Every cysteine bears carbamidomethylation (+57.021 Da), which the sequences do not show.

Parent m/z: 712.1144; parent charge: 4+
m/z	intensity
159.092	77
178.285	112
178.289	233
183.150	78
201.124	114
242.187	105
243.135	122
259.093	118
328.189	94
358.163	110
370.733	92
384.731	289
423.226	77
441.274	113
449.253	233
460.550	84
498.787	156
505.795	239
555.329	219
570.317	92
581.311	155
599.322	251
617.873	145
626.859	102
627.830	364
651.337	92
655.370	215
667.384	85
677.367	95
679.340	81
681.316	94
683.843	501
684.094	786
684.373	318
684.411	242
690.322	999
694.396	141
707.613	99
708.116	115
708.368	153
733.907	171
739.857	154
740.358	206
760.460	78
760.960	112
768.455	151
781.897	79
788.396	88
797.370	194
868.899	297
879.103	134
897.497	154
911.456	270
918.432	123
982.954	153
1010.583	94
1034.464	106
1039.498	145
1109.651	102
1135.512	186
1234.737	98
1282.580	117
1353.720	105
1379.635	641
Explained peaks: 423.226 [y3 +FEK], 651.337 [y5 +DI], 788.396 [y6 +H], 1034.464 [y8 +DM], 1135.512 [y9 +T], 1282.580 [y10 +F], 1379.635 [y11 +P], 690.322 [y11(2+)], 460.550 [y11(3+)], 739.857 [y12(2+) +V], 797.370 [y13(2+) +D], 868.899 [y14(2+) +E[+14.0157]], 918.432 [y15(2+) +V], 982.954 [y16(2+) +E], 1039.498 [y17(2+) +L], 879.103 [y22(3+)], 911.456 [y23(3+) +P], 683.843 [y23(4+)], 655.370 [b6], 328.189 [b6(2+)], 768.455 [b7 +I], 384.731 [b7(2+)], 441.274 [b8(2+) +L], 1010.583 [b9 +E], 505.795 [b9(2+)], 1109.651 [b10 +V], 555.329 [b10(2+)], 626.859 [b11(2+) +E[+14.0157]], 684.373 [b12(2+) +D], 733.907 [b13(2+) +V], 681.316 [y11-H2O(2+)], 183.150 [a2], 707.613 [parent-H2O(4+)], 243.135 [int LE], 259.093 [int E[+14.0157]D], 358.163 [int VE[+14.0157]D], 684.094 [y23(4+) M+1], 740.358 [y12(2+) M+1]
First choice: IPGIHHILEVE[+14.0157]DVPFTDMHDIFEK - strong
Elemental formula: C131H197N31O38S
Error: +4.5 ppm
Explained intensity: 69%
Backbone bonds with an ion: 16 of 23
From protein: tRNA sulfurtransferase (thiI, Q8XE74)
Location: 70-93
Order taken from the database: G3-H6, D17-M18, D20-I21, F22-K24

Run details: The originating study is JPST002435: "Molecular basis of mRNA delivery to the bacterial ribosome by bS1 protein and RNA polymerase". Species of origin: Escherichia coli. The digest was prepared with trypsin. Fragmentation was carried out by HCD, with Orbitrap Fusion Lumos as the instrument.